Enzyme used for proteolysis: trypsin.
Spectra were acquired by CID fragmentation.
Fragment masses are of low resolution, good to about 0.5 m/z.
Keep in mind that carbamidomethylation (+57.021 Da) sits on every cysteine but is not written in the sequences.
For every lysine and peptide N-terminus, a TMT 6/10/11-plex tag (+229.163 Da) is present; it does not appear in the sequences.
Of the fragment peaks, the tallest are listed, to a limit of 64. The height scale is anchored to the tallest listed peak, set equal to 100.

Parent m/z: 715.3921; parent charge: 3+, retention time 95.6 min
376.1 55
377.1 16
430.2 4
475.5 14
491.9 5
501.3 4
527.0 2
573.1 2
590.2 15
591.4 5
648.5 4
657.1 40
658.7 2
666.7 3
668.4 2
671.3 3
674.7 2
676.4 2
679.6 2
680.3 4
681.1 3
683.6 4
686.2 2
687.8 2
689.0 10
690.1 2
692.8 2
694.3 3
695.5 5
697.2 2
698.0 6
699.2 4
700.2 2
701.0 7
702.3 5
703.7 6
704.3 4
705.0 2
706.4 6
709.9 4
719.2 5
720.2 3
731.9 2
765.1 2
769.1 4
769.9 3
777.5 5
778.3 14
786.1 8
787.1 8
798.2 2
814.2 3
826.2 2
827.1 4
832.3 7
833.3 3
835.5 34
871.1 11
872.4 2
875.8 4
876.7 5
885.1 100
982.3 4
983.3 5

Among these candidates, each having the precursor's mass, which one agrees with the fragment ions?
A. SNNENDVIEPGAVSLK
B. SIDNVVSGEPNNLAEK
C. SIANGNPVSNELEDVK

(C)
Matches among the b and y ions: 2 for A, 4 for B and 11 for C.

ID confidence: 0.99
Identified fragments: y1+ at 376.1; y1+ M+1 at 377.1; b2+ at 430.2; b3+ at 501.3; y3+ at 590.2; y3+ M+1 at 591.4; b11++ at 657.1; y4+ at 719.2; y4+ M+1 at 720.2; b13++ at 778.3; b6+ at 786.1; y5+ at 832.3; y5+ M+1 at 833.3; b14++ at 835.5; b15++ at 885.1; b8+ at 982.3